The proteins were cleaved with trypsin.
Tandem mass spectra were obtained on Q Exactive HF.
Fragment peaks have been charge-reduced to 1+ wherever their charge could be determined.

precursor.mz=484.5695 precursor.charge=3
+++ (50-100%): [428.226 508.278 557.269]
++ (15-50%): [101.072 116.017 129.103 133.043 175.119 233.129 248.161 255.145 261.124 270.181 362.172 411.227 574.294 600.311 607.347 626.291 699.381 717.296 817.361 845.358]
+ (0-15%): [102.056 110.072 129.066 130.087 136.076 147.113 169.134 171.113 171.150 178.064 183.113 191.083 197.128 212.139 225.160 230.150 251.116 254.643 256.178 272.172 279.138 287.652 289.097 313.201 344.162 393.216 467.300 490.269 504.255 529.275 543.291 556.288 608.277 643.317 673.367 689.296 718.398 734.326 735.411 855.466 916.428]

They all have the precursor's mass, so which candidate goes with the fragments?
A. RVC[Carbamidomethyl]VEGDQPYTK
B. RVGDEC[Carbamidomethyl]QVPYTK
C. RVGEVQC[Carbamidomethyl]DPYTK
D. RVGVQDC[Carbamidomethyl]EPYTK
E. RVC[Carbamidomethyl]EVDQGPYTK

Option B. b and y ion matches: 6 for A, 14 for B, 7 for C, 7 for D and 6 for E.

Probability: 99%
Interpreted peaks: imm. Q = 101.072, imm. E = 102.056, y1-H2O = 129.103, y1-NH3 = 130.087, imm. C(cam) = 133.043, imm. Y = 136.076, y1 = 147.113, int(VP-CO) = 169.134, int(VP) = 197.128, y2-H2O = 230.150, int(PY-CO) = 233.129, y2 = 248.161, y4²⁺ = 254.643, b2 = 256.178, int(PY) = 261.124, b5²⁺ = 279.138, int(C[Carbamidomethyl]Q) = 289.097, b3 = 313.201, int(PYT-H2O) = 344.162, int(PYT) = 362.172, y3-H2O = 393.216, y3 = 411.227, b4 = 428.226, y4-H2O = 490.269, y4 = 508.278, a5 = 529.275, b5 = 557.269, y5 = 607.347, b6 = 717.296, y6 = 735.411, a7 = 817.361, b7 = 845.358